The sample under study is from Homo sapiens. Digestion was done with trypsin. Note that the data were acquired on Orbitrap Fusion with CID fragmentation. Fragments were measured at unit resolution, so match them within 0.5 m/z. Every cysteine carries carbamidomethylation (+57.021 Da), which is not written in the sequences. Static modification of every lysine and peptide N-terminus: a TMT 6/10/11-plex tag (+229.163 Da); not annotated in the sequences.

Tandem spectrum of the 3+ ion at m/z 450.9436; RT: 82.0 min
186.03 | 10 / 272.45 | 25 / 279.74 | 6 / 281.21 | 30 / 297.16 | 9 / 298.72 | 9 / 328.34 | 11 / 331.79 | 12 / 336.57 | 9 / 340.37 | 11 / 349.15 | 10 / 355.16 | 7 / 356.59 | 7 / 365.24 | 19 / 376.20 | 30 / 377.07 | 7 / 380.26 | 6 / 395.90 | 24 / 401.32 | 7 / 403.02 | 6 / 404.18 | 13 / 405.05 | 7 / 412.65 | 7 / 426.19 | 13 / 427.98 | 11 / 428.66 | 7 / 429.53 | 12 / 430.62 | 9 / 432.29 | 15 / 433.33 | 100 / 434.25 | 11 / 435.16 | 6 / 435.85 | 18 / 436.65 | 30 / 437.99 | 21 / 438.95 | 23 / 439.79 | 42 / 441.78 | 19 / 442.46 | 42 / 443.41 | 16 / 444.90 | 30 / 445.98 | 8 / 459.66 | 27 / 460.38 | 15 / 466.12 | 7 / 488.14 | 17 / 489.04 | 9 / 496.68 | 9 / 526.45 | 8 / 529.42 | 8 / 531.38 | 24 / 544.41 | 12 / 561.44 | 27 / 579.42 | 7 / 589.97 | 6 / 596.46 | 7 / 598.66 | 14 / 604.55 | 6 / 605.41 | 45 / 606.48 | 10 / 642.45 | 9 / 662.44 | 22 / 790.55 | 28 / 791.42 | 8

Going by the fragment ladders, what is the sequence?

Precursor (3+) at m/z 450.9436: neutral mass 1349.809 Da.

Beginning at water plus a proton (19.018), read the y ions from the C-terminus:
y1 376.20: +357.18 = K(+229.16)
y2 433.33: +57.13 = G
y3 561.44: +128.11 = Q
How far from the last y ion to MH+? 789.38 = a stretch of undetermined residues

b series read N-terminus first; origin at a proton (1.007):
b2 442.46: +441.45 = possibly D + P, or L/I + V, after taking off the terminal +229.16
b3 605.41: +162.95 = Y
b4 662.44: +57.03 = G
b5 790.55: +128.11 = Q
How far from the last b ion to MH+ minus water? 542.26 = a stretch of undetermined residues

These steps get as far as <441.45>YGQQGK, leaving the gaps open.

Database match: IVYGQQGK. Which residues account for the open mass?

(+229.16)-IV accounts for the 441.45 gap (calc. 441.315).
The peptide's calculated mass is 1349.807 Da.

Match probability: 98%
Labelled peaks: y3^2 281.21, b4^2 331.79, y1 376.20, y1 13C 377.07, b5^2 395.90, y2 433.33, y2 13C 434.25, b2 442.46, b2 13C 443.41, precursor-H2O^3 444.90, y3 561.44, b3 605.41, b3 13C 606.48, b4 662.44, b5 790.55, b5 13C 791.42